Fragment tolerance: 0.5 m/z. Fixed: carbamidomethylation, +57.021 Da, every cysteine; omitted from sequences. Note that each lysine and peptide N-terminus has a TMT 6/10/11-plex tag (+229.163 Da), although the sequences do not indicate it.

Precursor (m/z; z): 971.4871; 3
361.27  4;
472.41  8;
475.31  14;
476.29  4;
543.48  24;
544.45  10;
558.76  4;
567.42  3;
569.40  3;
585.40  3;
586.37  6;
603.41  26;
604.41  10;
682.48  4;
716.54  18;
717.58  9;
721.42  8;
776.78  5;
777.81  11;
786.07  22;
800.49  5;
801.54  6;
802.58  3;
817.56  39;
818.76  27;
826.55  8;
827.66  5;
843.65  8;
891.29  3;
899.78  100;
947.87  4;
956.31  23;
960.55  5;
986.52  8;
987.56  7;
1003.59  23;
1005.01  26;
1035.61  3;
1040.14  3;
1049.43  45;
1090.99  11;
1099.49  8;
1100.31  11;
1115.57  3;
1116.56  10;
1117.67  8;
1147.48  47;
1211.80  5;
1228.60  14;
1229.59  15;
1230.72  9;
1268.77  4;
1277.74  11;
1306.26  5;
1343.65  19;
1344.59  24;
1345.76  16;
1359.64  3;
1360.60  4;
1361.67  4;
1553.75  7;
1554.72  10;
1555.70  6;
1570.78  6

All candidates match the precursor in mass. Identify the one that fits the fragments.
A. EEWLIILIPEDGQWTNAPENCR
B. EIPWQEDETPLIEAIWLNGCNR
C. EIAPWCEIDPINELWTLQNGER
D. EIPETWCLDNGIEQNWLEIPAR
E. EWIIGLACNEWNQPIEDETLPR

Option C.

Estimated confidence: 99%
Marked peaks: y3 361.27, b2 472.41, y4 475.31, y4 13C 476.29, b3 543.48, b3 13C 544.45, y5-H2O 585.40, y5-NH3 586.37, y5 603.41, y5 13C 604.41, y6 716.54, y6 13C 717.58, b11++ 777.81, y7-NH3 800.49, y7 817.56, b5 826.55, b5 13C 827.66, y15++ 899.78, y8 1003.59, b7 1115.57, y9 1116.56, y9 13C 1117.67, b8 or y10-NH3 1228.60, y21++ 1277.74, b9 1343.65, y11 1359.64, b11 1553.75